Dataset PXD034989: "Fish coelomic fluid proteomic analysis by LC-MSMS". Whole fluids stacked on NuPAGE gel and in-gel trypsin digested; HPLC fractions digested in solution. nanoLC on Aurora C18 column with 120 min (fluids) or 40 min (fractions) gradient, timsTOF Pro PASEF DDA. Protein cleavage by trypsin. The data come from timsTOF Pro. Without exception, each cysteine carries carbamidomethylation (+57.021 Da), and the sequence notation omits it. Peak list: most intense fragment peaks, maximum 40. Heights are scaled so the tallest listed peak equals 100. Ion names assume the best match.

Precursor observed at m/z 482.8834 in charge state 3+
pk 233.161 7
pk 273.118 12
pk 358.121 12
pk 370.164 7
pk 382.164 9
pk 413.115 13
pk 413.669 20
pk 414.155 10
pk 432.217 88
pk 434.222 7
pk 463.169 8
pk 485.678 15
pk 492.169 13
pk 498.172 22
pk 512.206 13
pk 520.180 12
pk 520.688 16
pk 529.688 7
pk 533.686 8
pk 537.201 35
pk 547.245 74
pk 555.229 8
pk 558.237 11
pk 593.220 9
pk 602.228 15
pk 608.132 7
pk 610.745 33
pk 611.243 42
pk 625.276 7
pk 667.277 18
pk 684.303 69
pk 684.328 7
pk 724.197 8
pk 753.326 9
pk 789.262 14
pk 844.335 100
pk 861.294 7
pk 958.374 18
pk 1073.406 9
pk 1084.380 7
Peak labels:
- 432.217: y4
- 547.245: y5
- 684.303: y6
- 844.335: y7
- 958.374: y8
- 1073.406: y9
- 537.201: y9++
- 610.745: y10++
- 667.277: y11++
- 273.118: y2-NH3
- 413.669: y7-H2O++
- 414.155: y7-NH3++
- 602.228: y10-NH3++
- 611.243: y10++ isotope
Best candidate: LLFDNCHDAADR 99%
Mods: only the fixed ones
Calculated mass: 1445.6358 Da
Mass error: -5.1 ppm
Bonds covered: 8 of 11
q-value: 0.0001
Observed mass: 1445.628 Da
Order taken from the database: A9-R12